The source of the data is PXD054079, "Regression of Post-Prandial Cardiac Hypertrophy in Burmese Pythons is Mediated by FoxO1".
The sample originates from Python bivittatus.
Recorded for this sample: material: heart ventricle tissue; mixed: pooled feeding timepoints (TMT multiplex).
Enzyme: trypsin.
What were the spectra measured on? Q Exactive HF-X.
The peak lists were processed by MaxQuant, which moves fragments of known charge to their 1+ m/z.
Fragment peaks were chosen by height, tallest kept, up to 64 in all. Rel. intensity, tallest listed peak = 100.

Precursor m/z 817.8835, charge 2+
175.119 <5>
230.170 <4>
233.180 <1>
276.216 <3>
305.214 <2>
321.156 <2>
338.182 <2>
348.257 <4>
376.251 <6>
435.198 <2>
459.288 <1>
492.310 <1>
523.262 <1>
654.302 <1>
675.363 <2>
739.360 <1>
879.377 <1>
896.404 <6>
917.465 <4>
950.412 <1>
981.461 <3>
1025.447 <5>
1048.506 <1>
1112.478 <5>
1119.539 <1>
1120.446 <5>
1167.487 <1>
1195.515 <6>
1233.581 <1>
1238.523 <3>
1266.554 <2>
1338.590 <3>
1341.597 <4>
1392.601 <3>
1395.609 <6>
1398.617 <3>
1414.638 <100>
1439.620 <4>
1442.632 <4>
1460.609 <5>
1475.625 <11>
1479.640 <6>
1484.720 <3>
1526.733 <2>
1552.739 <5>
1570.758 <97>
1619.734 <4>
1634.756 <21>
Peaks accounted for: 175.12 -> y1; 338.18 -> y2; 523.26 -> y4; 654.30 -> y5; 896.40 -> y7; 1025.45 -> y8; 1112.48 -> y9; 376.25 -> b1; 739.36 -> b4; 981.46 -> b6; 321.16 -> y2-NH3; 435.20 -> y3-NH3; 879.38 -> y7-NH3; 1195.52 -> y10-CH4SO; 459.29 -> b2-CH4SO; 675.36 -> b4-CH4SO; 917.47 -> b6-CH4SO; 1048.51 -> b7-CH4SO; 1119.54 -> b8-CH4SO; 1233.58 -> b9-CH4SO; 1442.63 -> b10-H2O; 348.26 -> a1; 1634.76 -> precursor; 305.21 -> tag ion
Ranking:
1. [+304.2071]-AM[+15.9949]SENQMANYR, 0.90
Mods: a TMTpro tag on the N-terminus and oxidation on M2
Formula: C60[13C]7H108N18[15N]2O23S2
Precursor error: +0.7 ppm
Matched intensity: 24%
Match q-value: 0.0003
Measured neutral mass: 1633.752 Da
Residues the ladder does not order: N5-Q6, A8-N9